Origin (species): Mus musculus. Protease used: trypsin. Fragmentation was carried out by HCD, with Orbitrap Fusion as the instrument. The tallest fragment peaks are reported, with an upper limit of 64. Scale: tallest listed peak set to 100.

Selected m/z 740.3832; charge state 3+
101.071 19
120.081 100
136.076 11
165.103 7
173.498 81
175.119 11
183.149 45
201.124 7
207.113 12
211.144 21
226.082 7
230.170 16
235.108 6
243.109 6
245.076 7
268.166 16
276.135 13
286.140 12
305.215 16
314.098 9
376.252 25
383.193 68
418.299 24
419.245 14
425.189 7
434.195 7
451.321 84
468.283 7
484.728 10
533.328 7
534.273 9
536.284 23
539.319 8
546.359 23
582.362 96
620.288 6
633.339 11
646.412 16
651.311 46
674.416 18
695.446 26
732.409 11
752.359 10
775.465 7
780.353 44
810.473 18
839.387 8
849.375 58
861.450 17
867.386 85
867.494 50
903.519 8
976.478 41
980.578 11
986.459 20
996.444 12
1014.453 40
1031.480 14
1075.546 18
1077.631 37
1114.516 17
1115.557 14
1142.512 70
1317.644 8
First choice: [+304.2071]-AC[+57.0215]DESFQPLGDIMK[+304.2071] (near certain)
Molecular formula: C84[13C]14H157N19[15N]4O30S2
Precursor mass error: +0.8 ppm
Explained intensity: 71%
Bonds covered: 13 of 13
Protein: GRB10-interacting GYF protein 2 (Gigyf2, Q6Y7W8)
Residues: 573-586
Interpreted peaks: imm. Q (101.07) | imm. F (120.08) | int PL-CO (183.15) | int SF-CO (207.11) | int PL (211.14) | int SF (235.11) | int DE (245.08) | int PLG (268.17) | int FQ (276.14) | int LGD (286.14) | tag ion (305.22) | b1 (376.25) | int PLGD (383.19) | y1 (451.32) | b2 (536.28) | y7²⁺ (539.32) | y2 (582.36) | b3 (651.31) | y3 (695.45) | a4 (752.36) | b4 (780.35) | y4 (810.47) | a5 (839.39) | b5-H2O (849.38) | b5 (867.39) | y5 (867.49) | y6 (980.58) | a6 (986.46) | b6-H2O (996.44) | b6 (1014.45) | y7 (1077.63) | a7 (1114.52) | b7 (1142.51)
Likely interfering peptide: [+304.2071]-LQQTQNQVDEVVDIMR, 3+, precursor 740.73. Ions: y1 (175.12) | y3 (419.25) | y4 (534.27) | b2 (546.36) | y5 (633.34) | b3 (674.42) | y6 (732.41) | b4 (775.47) | y7 (861.45) | b5 (903.52) | y8 (976.48) | y9 (1075.55) | y11 (1317.64)